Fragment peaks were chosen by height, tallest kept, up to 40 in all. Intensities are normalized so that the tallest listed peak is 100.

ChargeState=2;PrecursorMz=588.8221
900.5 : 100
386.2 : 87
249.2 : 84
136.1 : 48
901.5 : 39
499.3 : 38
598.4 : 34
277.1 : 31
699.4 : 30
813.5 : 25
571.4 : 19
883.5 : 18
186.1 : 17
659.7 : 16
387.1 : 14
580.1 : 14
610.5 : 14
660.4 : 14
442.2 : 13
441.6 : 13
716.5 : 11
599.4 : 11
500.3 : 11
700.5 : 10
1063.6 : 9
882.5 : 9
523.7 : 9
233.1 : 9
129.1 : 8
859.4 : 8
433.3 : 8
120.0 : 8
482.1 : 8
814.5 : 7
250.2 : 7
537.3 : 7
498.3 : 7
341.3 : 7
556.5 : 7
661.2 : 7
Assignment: LYSNTVIPNR [99%]
Modified residues: none | Formula: C52H85N15O16 | Error: -0.2 ppm | Intensity explained: 77% | Backbone bonds with an ion: 7 of 9 | From protein: DNA-directed RNA polymerase subunit beta (rpoB, B8I5N2) | Position in protein: 156-165 | Organism: Ruminiclostridium cellulolyticum | Measured neutral mass: 1175.630 Da | Order taken from the database: P8-R10
Marked peaks:
136.1 Y immonium
249.2 a(2)
277.1 b(2)
341.3 y(6)-H2O^2+
386.2 y(3)
387.1 y(3) iso1
499.3 y(4)
500.3 y(4) iso1
580.1 precursor-H2O^2+
598.4 y(5)
599.4 y(5) iso1
660.4 b(6)-H2O
699.4 y(6)
700.5 y(6) iso1
813.5 y(7)
814.5 y(7) iso1
882.5 y(8)-H2O
883.5 y(8)-NH3
900.5 y(8)
901.5 y(8) iso1
1063.6 y(9)

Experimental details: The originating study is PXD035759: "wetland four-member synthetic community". Recorded for this sample: organism: Ruminiclostridium cellulolyticum + Desulfovibrio vulgaris + Methanospirillum hungatei + Methanosaeta concilii; strain: H10 + Hildenborough + JF-1 + GP6; material: cells (quad-culture cell pellet); medium: modified VM medium with 10 g/L cellulose. Digestion: trypsin. Acquisition details: instrument LTQ Orbitrap Elite, fragmentation HCD. Fragment m/z values are accurate only to about 0.5.